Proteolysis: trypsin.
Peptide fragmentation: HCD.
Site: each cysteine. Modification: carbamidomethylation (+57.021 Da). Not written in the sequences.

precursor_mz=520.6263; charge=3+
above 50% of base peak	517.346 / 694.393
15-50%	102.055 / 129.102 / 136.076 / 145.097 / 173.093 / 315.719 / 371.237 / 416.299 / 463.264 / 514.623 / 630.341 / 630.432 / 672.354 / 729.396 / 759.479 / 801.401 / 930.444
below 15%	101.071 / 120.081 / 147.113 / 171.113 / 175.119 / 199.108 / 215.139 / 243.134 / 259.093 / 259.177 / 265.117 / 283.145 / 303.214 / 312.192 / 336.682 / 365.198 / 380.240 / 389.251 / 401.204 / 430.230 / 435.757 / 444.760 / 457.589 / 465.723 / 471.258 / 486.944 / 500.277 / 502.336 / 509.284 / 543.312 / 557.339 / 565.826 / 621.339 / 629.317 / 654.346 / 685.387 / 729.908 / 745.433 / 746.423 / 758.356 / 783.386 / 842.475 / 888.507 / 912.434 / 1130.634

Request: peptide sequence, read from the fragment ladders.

The precursor ion at m/z 520.6263 carries charge 3+, so its neutral mass is 1558.857 Da.

From the C-terminus, the y series, with water plus one proton (19.018) as its origin:
y1 147.113: +128.095 = K
y2 303.214: +156.101 = R
y3 416.299: +113.085 = L/I
y4 517.346: +101.047 = T
y5 630.432: +113.086 = L/I
y6 759.479: +129.047 = E
y7 888.507: +129.028 = E
y9 1130.634: +242.127 = a gap that could be E + L/I, or K + N
From the last y ion to the intact peptide (MH+): 429.23 = an unresolved gap

The b ladder begins at 1.007 (a proton) and is read from the N-terminus:
b2 173.093: +172.086 = a gap that could be A + T
b4 430.230: +257.137 = a gap that could be E + K, or R + T
b5 543.312: +113.082 = L/I
b6 672.354: +129.042 = E
b7 801.401: +129.047 = E
b8 930.444: +129.043 = E

The steps fix [172.086][257.137]LEEELTLRK, where a mass stands for residues that they leave open. I and L are not distinguished.

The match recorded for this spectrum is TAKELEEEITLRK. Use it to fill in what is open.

Gap 172.086 -> TA (172.085)
Gap 257.137 -> KE (257.138)
The peptide's calculated mass is 1558.857 Da.

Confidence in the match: very high
Peak assignments:
147.113: y1+
303.214: y2+
416.299: y3+
517.346: y4+
259.177: y4++
630.432: y5+
315.719: y5++
759.479: y6+
380.240: y6++
888.507: y7+
444.760: y7++
509.284: y8++
1130.634: y9+
565.826: y9++
630.341: y10++
694.393: y11++
463.264: y11+++
729.908: y12++
486.944: y12+++
173.093: b2+
430.230: b4+
543.312: b5+
672.354: b6+
336.682: b6++
801.401: b7+
401.204: b7++
930.444: b8+
465.723: b8++
129.102: y1-H2O+
371.237: y6-H2O++
435.757: y7-H2O++
500.277: y8-H2O++
621.339: y10-H2O++
685.387: y11-H2O++
654.346: b6-H2O+
783.386: b7-H2O+
912.434: b8-H2O+
145.097: a2+
514.623: p-H2O+++
215.139: internal IT
243.134: internal EL
259.093: internal EE
102.055: immonium E